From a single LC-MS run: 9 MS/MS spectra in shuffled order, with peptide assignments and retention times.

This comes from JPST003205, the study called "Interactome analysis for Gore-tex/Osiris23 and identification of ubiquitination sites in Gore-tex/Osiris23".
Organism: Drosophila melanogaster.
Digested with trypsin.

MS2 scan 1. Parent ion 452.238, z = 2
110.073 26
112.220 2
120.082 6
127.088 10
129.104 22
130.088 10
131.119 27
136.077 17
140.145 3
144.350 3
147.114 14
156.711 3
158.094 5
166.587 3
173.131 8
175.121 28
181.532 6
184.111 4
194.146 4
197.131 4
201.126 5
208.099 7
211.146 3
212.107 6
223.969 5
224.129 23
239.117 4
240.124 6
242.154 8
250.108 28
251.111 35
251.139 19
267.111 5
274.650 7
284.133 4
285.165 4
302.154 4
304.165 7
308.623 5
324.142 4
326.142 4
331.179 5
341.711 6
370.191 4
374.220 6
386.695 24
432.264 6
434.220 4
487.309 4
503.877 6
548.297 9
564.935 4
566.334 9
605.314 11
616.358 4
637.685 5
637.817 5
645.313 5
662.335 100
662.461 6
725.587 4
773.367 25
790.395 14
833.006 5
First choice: LQGGPFER
Conf.: 0.99
Peak assignments:
y6	662.335
y1	175.121
y7-NH3	773.367
y7-H2O++	386.695
y7	790.395
y5	605.314
y4	548.297
b2	242.154
y2	304.165
y4++	274.650
internal GGP	212.107
imm F	120.082
y6-NH3	645.313
y1-NH3	158.094
internal GPF	302.154
RT: 23.7 min

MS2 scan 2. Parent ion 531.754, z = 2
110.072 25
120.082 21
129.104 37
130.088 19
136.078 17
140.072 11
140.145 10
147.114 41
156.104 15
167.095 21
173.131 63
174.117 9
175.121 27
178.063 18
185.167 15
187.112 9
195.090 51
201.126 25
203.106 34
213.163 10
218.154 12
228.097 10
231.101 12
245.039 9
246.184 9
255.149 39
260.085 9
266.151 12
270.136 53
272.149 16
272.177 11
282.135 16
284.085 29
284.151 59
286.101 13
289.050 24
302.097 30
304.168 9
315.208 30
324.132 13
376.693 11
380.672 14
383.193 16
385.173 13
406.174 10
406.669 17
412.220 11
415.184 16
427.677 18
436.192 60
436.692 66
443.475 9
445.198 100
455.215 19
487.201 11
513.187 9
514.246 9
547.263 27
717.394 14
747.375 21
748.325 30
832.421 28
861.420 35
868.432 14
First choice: GHEYFNPAK
Conf.: 0.99
Peak assignments:
b2	195.090
y1	147.114
y1-H2O	129.104
y3	315.208
b6	748.325
imm H	110.072
y2-NH3	201.126
a2	167.095
imm F	120.082
y1-NH3	130.088
imm Y	136.078
y7	868.432
b3	324.132
y2	218.154
y4-NH3	412.220
b4	487.201
RT: 19.6 min

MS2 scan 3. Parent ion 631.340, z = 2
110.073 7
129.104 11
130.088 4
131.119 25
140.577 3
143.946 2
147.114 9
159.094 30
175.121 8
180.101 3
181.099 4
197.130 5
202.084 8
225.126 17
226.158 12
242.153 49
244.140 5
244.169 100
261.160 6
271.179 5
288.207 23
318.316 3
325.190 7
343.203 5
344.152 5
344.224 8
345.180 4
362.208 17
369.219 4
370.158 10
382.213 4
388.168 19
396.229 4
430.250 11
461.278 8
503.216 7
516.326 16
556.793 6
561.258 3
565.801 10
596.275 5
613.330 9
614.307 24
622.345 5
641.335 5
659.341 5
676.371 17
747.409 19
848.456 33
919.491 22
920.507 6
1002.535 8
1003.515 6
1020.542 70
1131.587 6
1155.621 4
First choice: LQTATASQVTNK
Conf.: 0.99
Peak assignments:
y10	1020.542
b2	242.153
y8	848.456
y9	919.491
y7	747.409
b2-NH3	225.126
y3	362.208
y6	676.371
y1-H2O	129.104
y11-H2O++	565.801
y1	147.114
y10-H2O	1002.535
y4	461.278
b3-H2O	325.190
y2	261.160
y11-NH3	1131.587
y10-NH3	1003.515
b3	343.203
y6-NH3	659.341
prec-H2O++	622.345
b4-H2O	396.229
y3-NH3	345.180
y1-NH3	130.088
RT: 17.2 min

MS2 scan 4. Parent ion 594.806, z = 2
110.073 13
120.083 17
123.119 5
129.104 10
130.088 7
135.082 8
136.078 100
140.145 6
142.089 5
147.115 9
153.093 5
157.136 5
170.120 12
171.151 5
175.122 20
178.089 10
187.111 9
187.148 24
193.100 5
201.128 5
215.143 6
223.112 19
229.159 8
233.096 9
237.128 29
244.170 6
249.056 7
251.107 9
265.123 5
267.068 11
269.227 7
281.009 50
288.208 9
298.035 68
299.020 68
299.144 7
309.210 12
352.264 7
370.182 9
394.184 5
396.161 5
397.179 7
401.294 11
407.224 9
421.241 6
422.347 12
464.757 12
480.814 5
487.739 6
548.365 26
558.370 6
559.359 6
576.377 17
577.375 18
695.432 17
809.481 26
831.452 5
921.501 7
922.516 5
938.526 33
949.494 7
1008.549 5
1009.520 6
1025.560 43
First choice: YSENFFLLR
Conf.: 0.99
Peak assignments:
imm Y	136.078
y8	1025.560
y7	938.526
y6	809.481
y4	548.365
y1	175.122
a2	223.112
imm F	120.083
y5	695.432
y3	401.294
y2	288.208
b2	251.107
b2-H2O	233.096
y7-NH3	921.501
RT: 38.8 min

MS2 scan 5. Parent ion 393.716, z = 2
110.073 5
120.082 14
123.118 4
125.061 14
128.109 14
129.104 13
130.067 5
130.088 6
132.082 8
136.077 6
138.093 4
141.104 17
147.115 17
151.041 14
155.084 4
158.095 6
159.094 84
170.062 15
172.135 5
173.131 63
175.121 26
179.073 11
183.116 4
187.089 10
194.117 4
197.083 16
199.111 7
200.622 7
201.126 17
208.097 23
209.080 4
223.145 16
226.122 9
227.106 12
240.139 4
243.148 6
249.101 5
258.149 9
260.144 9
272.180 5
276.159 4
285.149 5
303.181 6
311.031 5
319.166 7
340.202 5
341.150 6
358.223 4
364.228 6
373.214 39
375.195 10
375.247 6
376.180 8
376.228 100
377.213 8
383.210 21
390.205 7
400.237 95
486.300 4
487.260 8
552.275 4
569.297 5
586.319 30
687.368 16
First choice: VTWPGAR
Conf.: 0.99
Peak assignments:
y4	400.237
imm W	159.094
a2	173.131
y5	586.319
y1	175.121
y4-NH3	383.210
b2	201.126
y6	687.368
internal PGA	226.122
y4++	200.622
y1-NH3	158.095
y3	303.181
y5-NH3++	285.149
y5-NH3	569.297
b2-H2O	183.116
internal PG	155.084
RT: 25.6 min

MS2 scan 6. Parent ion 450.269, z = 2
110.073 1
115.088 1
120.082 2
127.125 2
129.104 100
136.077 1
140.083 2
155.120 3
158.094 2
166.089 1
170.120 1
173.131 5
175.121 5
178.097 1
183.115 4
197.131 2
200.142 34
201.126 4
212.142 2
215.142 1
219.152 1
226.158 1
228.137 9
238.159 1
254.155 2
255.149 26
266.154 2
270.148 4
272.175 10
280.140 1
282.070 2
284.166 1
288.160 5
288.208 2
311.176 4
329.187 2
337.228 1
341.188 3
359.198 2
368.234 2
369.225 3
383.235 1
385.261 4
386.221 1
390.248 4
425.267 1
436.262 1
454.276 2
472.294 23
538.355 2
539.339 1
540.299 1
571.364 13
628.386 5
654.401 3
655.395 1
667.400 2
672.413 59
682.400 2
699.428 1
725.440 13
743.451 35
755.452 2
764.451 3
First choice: TVQVSPIR
Conf.: 0.99
Peak assignments:
y4	472.294
y5	571.364
y4-NH3++	228.137
y1	175.121
a2	173.131
b2-H2O	183.115
y3	385.261
b3-H2O	311.176
b2	201.126
y2	288.208
b3	329.187
y3-NH3	368.234
y6-NH3	682.400
y1-NH3	158.094
y6	699.428
RT: 26.8 min

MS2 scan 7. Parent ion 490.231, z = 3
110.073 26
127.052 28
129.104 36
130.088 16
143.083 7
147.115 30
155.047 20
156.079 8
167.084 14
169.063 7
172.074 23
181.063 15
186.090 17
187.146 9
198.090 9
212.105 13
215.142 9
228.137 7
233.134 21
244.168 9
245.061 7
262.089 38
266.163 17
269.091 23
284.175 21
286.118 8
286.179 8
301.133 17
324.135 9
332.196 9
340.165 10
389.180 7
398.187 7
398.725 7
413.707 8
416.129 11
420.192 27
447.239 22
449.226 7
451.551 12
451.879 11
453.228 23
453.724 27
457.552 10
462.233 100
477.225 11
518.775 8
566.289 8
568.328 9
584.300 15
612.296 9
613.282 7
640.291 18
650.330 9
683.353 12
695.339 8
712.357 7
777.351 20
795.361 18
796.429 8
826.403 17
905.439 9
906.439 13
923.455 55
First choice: GNNM(ox)IPNQHYHK
Conf.: 0.99
Peak assignments:
y7++	462.233
y7	923.455
internal NM(ox)	262.089
y1-H2O	129.104
y1	147.115
y7-NH3++	453.724
imm H	110.073
b2	172.074
b3-NH3	269.091
y3	447.239
y2	284.175
internal PNQHYH	777.351
b2-NH3	155.047
internal PNQHY	640.291
internal HY	301.133
y6	826.403
y2-H2O	266.163
y1-NH3	130.088
y4	584.300
y7-NH3	906.439
internal PN	212.105
internal PNQH	477.225
b4-NH3	416.129
internal PNQ	340.165
y8++	518.775
y5-NH3	695.339
y4-H2O	566.289
b3	286.118
y6++	413.707
y5	712.357
RT: 13.7 min

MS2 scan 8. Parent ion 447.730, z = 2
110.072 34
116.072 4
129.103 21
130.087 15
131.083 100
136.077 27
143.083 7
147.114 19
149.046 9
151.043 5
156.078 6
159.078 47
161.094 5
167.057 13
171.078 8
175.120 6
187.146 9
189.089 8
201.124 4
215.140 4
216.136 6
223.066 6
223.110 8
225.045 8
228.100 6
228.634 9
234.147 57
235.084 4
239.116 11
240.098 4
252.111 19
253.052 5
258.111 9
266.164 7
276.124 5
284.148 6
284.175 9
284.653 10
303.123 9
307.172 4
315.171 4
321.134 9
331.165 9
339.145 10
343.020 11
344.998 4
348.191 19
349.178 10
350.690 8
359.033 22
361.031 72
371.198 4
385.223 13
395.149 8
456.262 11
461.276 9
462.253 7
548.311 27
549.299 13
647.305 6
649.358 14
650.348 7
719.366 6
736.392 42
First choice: SASTSLNSK
Conf.: 0.99
Peak assignments:
a2	131.083
y2	234.147
b2	159.078
y7	736.392
y5	548.311
y1-H2O	129.103
y1	147.114
y3	348.191
y1-NH3	130.087
y6	649.358
y4	461.276
internal STS-H2O	258.111
y3-NH3	331.165
internal ST-H2O	171.078
internal ST	189.089
y2-H2O	216.136
b3-H2O	228.100
y7-NH3	719.366
internal ST-CO	161.094
internal STS	276.124
internal SLN	315.171
internal SL	201.124
RT: 11.9 min

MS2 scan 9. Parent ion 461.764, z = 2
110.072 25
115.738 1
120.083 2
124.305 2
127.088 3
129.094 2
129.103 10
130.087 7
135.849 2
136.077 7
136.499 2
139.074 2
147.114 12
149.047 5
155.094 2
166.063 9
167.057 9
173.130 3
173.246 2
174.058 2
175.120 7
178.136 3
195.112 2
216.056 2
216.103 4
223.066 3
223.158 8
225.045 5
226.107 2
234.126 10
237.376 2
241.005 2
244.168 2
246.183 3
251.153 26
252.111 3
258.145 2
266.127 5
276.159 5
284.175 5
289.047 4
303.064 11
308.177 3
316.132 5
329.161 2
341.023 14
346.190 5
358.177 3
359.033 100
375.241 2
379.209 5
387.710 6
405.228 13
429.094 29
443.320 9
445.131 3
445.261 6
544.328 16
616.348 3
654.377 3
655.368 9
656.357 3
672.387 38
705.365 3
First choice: LHQVVGNR
Conf.: 0.98
Peak assignments:
y6	672.387
b2	251.153
imm H	110.072
y5	544.328
y7++	405.228
y6-NH3	655.368
a2	223.158
y1	175.120
y4	445.261
y3	346.190
b3	379.209
y3-NH3	329.161
RT: 13.8 min